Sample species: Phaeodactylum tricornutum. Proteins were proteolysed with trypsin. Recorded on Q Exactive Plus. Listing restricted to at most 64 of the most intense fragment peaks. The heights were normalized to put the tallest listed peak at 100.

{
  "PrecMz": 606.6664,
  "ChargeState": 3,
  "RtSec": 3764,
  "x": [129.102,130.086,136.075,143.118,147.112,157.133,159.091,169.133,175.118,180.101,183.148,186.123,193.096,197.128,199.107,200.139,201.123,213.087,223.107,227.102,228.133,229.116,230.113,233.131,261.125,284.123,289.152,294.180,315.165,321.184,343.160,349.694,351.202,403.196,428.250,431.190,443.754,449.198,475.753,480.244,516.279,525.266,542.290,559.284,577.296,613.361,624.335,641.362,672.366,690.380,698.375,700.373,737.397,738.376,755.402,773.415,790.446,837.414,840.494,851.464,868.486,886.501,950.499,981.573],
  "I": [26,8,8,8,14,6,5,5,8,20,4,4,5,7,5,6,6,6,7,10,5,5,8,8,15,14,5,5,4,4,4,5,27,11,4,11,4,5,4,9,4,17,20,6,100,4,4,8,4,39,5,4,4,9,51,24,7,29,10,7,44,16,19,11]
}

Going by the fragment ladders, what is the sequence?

The precursor sits at m/z 606.6664 with charge 3+, so the neutral mass is 1816.977 Da.

y ions read from the C-terminal end; the starting point is water plus a proton (19.018):
y1 147.112: +128.094 = K
y2 294.180: +147.068 = F
y3 351.202: +57.022 = G
y4 480.244: +129.042 = E
y5 577.296: +97.052 = P
y6 690.380: +113.084 = L/I
y7 837.414: +147.034 = M(+15.99)
y8 950.499: +113.085 = L/I
From the end of the y ladder to the whole peptide (MH+): 867.49 = unidentified residues

Take a proton (1.007) as the start and read the b series from the N-terminus:
b2 200.139: +199.132 = tentatively A + K, order unknown
b3 315.165: +115.026 = D
b4 428.250: +113.085 = L/I
b5 542.290: +114.040 = N
b6 641.362: +99.072 = V
b7 698.375: +57.013 = G
b8 755.402: +57.027 = G
b9 868.486: +113.084 = L/I
b10 981.573: +113.087 = L/I

These singly charged ions give only part of the sequence: (199.132 Da)DLNVGGLLM(ox)LPEGFK. Mass does not tell L from I, so L stands for either.

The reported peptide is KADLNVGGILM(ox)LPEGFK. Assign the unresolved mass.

- KA: calculated 199.132, observed 199.132
Total: 1816.976 Da calculated, 1816.977 Da from the precursor.

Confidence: near certain, 99%
Annotated peaks:
mz,ion
147.11,y1 +K
294.18,y2 +F
351.20,y3 +G
480.24,y4 +E
577.30,y5 +P
289.15,y5(2+)
690.38,y6 +L
837.41,y7 +M(ox)
950.50,y8 +L
475.75,y8(2+)
200.14,b2 +KA
315.17,b3 +D
428.25,b4 +L
542.29,b5 +N
641.36,b6 +V
321.18,b6(2+)
698.38,b7 +G
349.69,b7(2+)
755.40,b8 +G
868.49,b9 +I
981.57,b10 +L
129.10,y1-H2O
130.09,y1-NH3
559.28,y5-H2O
672.37,y6-H2O
773.42,y7-CH4SO
886.50,y8-CH4SO
443.75,y8-CH4SO(2+)
525.27,b5-NH3
624.34,b6-NH3
737.40,b8-H2O
738.38,b8-NH3
851.46,b9-NH3
613.36,a6
840.49,a9
199.11,internal-PE-CO
201.12,internal-DL-CO
227.10,internal-PE
228.13,internal-LN
229.12,internal-DL
233.13,internal-LM(ox)-CO
261.13,internal-LM(ox)
284.12,internal-PEG
343.16,internal-DLN
431.19,internal-PEGF